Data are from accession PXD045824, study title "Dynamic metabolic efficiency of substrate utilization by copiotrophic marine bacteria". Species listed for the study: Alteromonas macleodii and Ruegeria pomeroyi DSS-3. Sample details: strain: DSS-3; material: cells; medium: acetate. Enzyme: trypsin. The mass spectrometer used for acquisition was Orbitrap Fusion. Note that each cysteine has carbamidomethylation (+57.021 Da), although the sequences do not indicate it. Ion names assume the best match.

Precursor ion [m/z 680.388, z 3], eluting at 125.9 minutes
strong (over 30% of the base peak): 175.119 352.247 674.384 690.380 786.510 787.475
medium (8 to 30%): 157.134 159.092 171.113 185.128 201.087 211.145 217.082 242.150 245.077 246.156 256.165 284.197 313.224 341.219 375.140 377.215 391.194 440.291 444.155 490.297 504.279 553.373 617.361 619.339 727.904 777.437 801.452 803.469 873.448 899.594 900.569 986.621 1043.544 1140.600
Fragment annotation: 175.119 is y(1); 391.194 is y(3); 504.279 is y(4); 617.361 is y(5); 674.384 is y(6); 787.475 is y(7); 171.113 is b(2); 242.150 is b(3); 341.219 is b(4); 553.373 is b(6); 313.224 is a(4); 157.134 is int AL-CO; 185.128 is int AL; 217.082 is int TD; 284.197 is int AVL
Candidate: IGAVLVTDQNGALLGILSER
Estimated confidence: 0.99
Lower-ranked matches: -
Molecular formula: C89H155N25O29; Calculated monoisotopic mass: 2038.1423 Da; Intensity explained: 48%; Bond coverage: 10 of 19; Source protein: CBS domain protein (SPOA0034, Q5LLL6); Protein positions: 67-86; Taxon: Ruegeria pomeroyi; Measured neutral mass: 2038.142 Da; Order not shown by the fragments: I1-G2, L5-V6, T7-L13, S18-E19